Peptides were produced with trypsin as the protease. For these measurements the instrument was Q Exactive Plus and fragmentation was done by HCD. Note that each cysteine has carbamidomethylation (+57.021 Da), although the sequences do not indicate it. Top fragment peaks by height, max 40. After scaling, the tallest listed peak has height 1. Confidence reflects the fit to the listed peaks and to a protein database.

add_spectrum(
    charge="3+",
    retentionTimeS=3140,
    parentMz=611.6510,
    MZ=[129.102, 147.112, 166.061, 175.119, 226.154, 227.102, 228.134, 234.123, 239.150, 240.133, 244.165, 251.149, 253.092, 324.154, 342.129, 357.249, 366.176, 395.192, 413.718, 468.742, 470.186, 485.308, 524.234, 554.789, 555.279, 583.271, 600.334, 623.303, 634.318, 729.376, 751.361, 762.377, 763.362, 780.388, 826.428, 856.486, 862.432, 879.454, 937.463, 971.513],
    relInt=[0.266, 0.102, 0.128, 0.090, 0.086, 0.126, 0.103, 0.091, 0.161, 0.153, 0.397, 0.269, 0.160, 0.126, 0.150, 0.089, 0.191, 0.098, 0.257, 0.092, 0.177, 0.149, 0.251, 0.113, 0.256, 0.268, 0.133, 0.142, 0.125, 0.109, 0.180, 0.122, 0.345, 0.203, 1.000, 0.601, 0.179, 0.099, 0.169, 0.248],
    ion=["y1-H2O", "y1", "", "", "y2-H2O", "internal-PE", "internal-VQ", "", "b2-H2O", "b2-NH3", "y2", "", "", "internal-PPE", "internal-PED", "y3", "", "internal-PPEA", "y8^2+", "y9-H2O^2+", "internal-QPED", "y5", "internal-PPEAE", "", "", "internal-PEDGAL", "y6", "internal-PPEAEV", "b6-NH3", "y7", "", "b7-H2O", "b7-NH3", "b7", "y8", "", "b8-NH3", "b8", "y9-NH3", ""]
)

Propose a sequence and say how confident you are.
QKPPEAEVQPEDGALPK
Posterior probability: 99%

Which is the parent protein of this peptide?
A-kinase anchor protein 5 (Akap5, D3YVF0), residues 96 to 112.

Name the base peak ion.
The ion y8 accounts for m/z 826.428: the last 8 residues (PEDGALPK), charge 1+.

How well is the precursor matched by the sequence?
That is an error of -0.2 ppm, since the calculated m/z is 611.6511.

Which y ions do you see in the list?
y1, y2, y3, y5, y6, y7 and y8.